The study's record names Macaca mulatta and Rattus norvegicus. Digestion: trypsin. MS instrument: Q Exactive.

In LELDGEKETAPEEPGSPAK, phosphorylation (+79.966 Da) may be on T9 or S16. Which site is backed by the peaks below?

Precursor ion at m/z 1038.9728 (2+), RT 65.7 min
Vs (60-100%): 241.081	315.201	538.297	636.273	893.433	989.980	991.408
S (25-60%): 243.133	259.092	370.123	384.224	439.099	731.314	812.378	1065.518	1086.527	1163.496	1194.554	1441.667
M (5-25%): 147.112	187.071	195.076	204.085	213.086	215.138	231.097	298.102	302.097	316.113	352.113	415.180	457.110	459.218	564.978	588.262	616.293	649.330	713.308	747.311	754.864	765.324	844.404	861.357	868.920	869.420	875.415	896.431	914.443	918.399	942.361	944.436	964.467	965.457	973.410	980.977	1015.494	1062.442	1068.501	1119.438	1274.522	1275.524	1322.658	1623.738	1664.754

Position of the modification: S16. Written out: LELDGEKETAPEEPGS(+79.97)PAK. y6 at 636.273, y9 at 991.408 and b10 at 1086.527: consistent with S16, not with T9.

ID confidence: confident
Identified fragments:
m/z 147.112: y1 +K
m/z 315.201: y3 +PA
m/z 636.273: y6 +PGS(+79.97)
m/z 991.408: y9 +PEE
m/z 1062.442: y10 +A
m/z 1163.496: y11 +T
m/z 861.357: y16++
m/z 243.133: b2 +LE
m/z 914.443: b8
m/z 1015.494: b9 +T
m/z 1086.527: b10 +A
m/z 1441.667: b13 +PEE
m/z 384.224: y4-H3PO4
m/z 538.297: y6-H3PO4
m/z 747.311: y7-H2O
m/z 893.433: y9-H3PO4
m/z 964.467: y10-H3PO4
m/z 1065.518: y11-H3PO4
m/z 1194.554: y12-H3PO4
m/z 1274.522: y12-H2O
m/z 1322.658: y13-H3PO4
m/z 754.864: y15-H3PO4++
m/z 1623.738: y16-H3PO4
m/z 812.378: y16-H3PO4++
m/z 868.920: y17-H3PO4++
m/z 896.431: b8-H2O
m/z 1664.754: b16-H3PO4
m/z 215.138: a2
m/z 989.980: prec-H3PO4++
m/z 187.071: int GE
m/z 213.086: int ET-H2O
m/z 231.097: int ET
m/z 241.081: int EE-H2O
m/z 259.092: int EE
m/z 302.097: int DGE
m/z 415.180: int ELDG
m/z 869.420: y17-H3PO4++ 13C
m/z 1275.524: y12-H2O 13C